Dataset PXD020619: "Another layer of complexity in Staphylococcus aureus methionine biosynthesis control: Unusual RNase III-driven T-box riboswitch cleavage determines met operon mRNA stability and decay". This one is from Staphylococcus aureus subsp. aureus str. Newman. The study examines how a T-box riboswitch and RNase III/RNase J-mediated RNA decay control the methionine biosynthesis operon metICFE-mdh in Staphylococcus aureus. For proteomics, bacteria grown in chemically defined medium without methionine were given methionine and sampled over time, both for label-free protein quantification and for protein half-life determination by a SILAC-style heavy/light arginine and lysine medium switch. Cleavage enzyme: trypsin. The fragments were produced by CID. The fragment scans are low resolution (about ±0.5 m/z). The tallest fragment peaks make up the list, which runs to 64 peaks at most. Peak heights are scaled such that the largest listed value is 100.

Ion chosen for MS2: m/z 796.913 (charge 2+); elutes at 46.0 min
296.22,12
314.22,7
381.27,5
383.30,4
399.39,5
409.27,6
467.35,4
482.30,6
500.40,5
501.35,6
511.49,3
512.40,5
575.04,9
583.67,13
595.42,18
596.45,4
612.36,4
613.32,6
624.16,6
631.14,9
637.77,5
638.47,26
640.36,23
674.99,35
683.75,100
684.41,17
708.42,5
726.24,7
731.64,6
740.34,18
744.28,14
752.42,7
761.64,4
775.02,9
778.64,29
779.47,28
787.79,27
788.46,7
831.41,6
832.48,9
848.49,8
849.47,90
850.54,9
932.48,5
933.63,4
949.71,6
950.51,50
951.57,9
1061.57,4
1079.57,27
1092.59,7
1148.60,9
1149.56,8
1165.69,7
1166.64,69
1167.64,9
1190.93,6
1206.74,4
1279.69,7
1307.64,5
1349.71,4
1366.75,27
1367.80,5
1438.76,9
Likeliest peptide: IISISETPNHNTMK(+8.01)
Chance of being right: 99%
Mods: a heavy SILAC label on K14
Monoisotopic mass: 1591.8119 Da
Matched intensity: 70%
Assigned peaks: 501.35 -> y(4), 638.47 -> y(5), 752.42 -> y(6), 849.47 -> y(7), 950.51 -> y(8), 1079.57 -> y(9), 1166.64 -> y(10), 640.36 -> y(11)++, 1366.75 -> y(12), 683.75 -> y(12)++, 740.34 -> y(13)++, 314.22 -> b(3), 1092.59 -> b(10), 1206.74 -> b(11), 1307.64 -> b(12), 1438.76 -> b(13), 831.41 -> y(7)-H2O, 832.48 -> y(7)-NH3, 932.48 -> y(8)-H2O, 1061.57 -> y(9)-H2O, 1148.60 -> y(10)-H2O, 575.04 -> y(10)-H2O++, 1349.71 -> y(12)-NH3, 674.99 -> y(12)-H2O++, 296.22 -> b(3)-H2O, 409.27 -> b(4)-H2O, 399.39 -> a(4), 787.79 -> parent-H2O++, 850.54 -> y(7) iso1, 951.57 -> y(8) iso1, 1167.64 -> y(10) iso1, 1367.80 -> y(12) iso1